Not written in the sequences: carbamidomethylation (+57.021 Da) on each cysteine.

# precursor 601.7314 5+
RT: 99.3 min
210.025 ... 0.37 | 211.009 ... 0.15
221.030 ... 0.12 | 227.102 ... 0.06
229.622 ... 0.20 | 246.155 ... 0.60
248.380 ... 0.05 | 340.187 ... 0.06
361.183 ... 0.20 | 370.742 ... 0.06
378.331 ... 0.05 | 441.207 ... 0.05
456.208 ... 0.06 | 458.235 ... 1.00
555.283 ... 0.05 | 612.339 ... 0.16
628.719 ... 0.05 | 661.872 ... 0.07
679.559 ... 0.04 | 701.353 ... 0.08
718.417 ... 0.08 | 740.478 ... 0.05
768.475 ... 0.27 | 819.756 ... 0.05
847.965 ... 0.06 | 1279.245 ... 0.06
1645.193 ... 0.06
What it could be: {"IRDKAAIPTQEVLMQKPELAAGSVPN[Deamidated]AR": 0.90}
Molecular formula: C130H222N38O41S
Error: +1.0 ppm
Share of listed intensity explained: 73%
Cleavages seen: 9 of 27
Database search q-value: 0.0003
Order not shown by the fragments: I1-I7, P8-E11, M14-Q15, K16-A21, G22-V24, A27-R28
Explained peaks:
| m/z | ion |
|---|---|
| 227.102 | int. PE |
| 229.622 | y_4++ |
| 246.155 | y_2 |
| 340.187 | int. PEL |
| 361.183 | y_3 |
| 441.207 | y_4-NH3 |
| 456.208 | int. PTQE |
| 458.235 | y_4 |
| 612.339 | b_11++ |
| 661.872 | b_12++ |
| 701.353 | y_7 |
| 718.417 | b_13++ |
| 740.478 | a_7 |
| 768.475 | b_7 |
| 847.965 | b_15++ |

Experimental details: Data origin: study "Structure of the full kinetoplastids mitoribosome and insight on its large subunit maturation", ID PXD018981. Species in the dataset: Leishmania tarentolae and Trypanosoma cruzi cruzi. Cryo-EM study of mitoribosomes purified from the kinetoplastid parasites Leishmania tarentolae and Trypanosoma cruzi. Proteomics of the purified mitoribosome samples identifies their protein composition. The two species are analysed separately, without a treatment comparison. Proteolysis: trypsin. These spectra were measured on Q Exactive.